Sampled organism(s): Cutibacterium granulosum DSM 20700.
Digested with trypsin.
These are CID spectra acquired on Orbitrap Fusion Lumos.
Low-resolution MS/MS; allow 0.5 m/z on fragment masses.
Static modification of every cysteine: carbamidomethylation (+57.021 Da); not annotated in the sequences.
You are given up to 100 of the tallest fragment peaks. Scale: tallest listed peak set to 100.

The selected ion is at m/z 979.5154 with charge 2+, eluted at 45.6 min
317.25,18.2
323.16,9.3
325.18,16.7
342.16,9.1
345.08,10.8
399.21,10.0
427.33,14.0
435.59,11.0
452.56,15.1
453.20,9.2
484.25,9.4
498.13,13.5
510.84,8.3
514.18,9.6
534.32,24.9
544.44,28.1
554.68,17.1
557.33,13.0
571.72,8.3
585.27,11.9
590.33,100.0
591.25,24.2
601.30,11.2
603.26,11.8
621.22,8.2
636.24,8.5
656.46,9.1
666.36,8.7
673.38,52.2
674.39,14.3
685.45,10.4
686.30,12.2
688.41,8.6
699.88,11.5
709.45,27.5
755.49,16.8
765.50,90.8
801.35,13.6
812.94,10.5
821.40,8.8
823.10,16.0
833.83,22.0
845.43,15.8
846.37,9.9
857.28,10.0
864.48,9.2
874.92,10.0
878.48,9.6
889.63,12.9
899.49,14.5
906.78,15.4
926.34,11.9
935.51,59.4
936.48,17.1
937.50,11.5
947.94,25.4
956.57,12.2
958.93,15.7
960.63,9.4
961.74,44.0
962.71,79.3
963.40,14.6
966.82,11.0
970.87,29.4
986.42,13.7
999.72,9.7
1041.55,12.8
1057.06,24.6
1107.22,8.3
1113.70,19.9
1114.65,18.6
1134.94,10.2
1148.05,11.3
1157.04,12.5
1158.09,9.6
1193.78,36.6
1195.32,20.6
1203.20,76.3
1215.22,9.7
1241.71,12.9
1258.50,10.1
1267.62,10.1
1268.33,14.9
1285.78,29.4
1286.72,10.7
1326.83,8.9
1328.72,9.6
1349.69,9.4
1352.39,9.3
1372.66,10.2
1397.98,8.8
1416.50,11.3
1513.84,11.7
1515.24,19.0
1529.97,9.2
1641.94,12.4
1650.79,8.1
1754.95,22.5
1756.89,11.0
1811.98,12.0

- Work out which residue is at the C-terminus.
  K = lysine.

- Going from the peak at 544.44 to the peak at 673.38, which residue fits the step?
  The difference is 128.94, which corresponds to glutamate (E), residue mass 129.04.

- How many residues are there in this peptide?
  19 residues.

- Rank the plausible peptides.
  TLVDGTAALRDGDEVQIGK - 99%

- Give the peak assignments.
  765.50,y(15)^2
673.38,y(6)
1285.78,b(13)
970.87,parent-H2O^2
544.44,y(5)
1754.95,b(17)
1113.70,b(11)
317.25,y(3)
823.10,y(16)^2
845.43,y(8)
674.39,y(6) M+1
427.33,y(4)-H2O
1641.94,b(16)
1811.98,b(18)
1513.84,b(15)
1286.72,b(13) M+1
1267.62,b(13)-H2O
846.37,y(8) M+1
960.63,y(9)
1529.97,y(15)
656.46,y(6)-NH3

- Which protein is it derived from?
  FHA domain-containing protein (H641_01256, U1F2U0), residues 145 to 163.